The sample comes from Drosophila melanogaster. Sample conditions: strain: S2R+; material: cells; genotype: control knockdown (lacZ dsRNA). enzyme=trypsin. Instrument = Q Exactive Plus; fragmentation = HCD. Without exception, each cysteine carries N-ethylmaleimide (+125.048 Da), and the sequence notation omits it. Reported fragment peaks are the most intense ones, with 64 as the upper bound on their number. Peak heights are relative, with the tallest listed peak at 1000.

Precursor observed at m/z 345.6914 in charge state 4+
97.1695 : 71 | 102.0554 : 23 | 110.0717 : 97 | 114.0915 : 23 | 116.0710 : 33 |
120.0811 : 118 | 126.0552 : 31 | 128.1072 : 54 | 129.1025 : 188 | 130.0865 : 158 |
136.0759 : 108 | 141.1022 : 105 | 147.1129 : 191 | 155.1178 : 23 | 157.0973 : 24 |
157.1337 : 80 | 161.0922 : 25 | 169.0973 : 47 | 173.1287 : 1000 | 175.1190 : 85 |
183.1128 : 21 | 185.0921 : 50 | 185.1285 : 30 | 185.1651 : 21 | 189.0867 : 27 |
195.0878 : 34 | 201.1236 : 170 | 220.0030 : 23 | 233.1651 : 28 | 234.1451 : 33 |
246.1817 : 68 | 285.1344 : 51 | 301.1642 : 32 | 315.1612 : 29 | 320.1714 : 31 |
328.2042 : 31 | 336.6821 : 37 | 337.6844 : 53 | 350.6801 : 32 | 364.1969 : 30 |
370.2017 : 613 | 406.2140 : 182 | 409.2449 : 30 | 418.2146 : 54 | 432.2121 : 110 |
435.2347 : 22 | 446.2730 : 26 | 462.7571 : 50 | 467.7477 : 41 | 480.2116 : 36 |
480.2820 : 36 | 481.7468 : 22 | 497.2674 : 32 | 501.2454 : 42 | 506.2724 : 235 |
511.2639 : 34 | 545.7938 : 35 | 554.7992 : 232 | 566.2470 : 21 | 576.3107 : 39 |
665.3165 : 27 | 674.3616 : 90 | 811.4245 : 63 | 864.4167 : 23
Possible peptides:
- SLAPSIHGHAYVK, probability 0.99
PTMs: none
Elemental formula: C63H98N18O17
Cleavages seen: 10 of 12
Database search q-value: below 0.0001
Source protein: DNA replication licensing factor Mcm3 (Mcm3, Q9XYU1)
Residues: 297-309
Measured neutral mass: 1378.736 Da
Order not shown by the fragments: S1-L2, G8-H9
Peak labels:
97.1695 : 71 = none | 102.0554 : 23 = none | 110.0717 : 97 = imm(H) | 114.0915 : 23 = none | 116.0710 : 33 = none |
120.0811 : 118 = none | 126.0552 : 31 = none | 128.1072 : 54 = none | 129.1025 : 188 = y1-H2O | 130.0865 : 158 = y1-NH3 |
136.0759 : 108 = imm(Y) | 141.1022 : 105 = internal AP-CO | 147.1129 : 191 = y1 | 155.1178 : 23 = none | 157.0973 : 24 = internal PS-CO |
157.1337 : 80 = internal LA-CO | 161.0922 : 25 = none | 169.0973 : 47 = internal AP | 173.1287 : 1000 = a2 | 175.1190 : 85 = none |
183.1128 : 21 = b2-H2O | 185.0921 : 50 = internal PS | 185.1285 : 30 = internal LA | 185.1651 : 21 = none | 189.0867 : 27 = none |
195.0878 : 34 = internal HG | 201.1236 : 170 = b2 | 220.0030 : 23 = none | 233.1651 : 28 = none | 234.1451 : 33 = none |
246.1817 : 68 = y2 | 285.1344 : 51 = none | 301.1642 : 32 = none | 315.1612 : 29 = none | 320.1714 : 31 = none |
328.2042 : 31 = none | 336.6821 : 37 = none | 337.6844 : 53 = y6++ | 350.6801 : 32 = none | 364.1969 : 30 = none |
370.2017 : 613 = y10+++ | 406.2140 : 182 = y7++ | 409.2449 : 30 = y3 | 418.2146 : 54 = none | 432.2121 : 110 = none |
435.2347 : 22 = internal PSIH | 446.2730 : 26 = none | 462.7571 : 50 = y8++ | 467.7477 : 41 = none | 480.2116 : 36 = none |
480.2820 : 36 = y4 | 481.7468 : 22 = none | 497.2674 : 32 = y9-H2O++ | 501.2454 : 42 = none | 506.2724 : 235 = y9++ |
511.2639 : 34 = none | 545.7938 : 35 = y10-H2O++ | 554.7992 : 232 = y10++ | 566.2470 : 21 = none | 576.3107 : 39 = none |
665.3165 : 27 = none | 674.3616 : 90 = y6 | 811.4245 : 63 = y7 | 864.4167 : 23 = none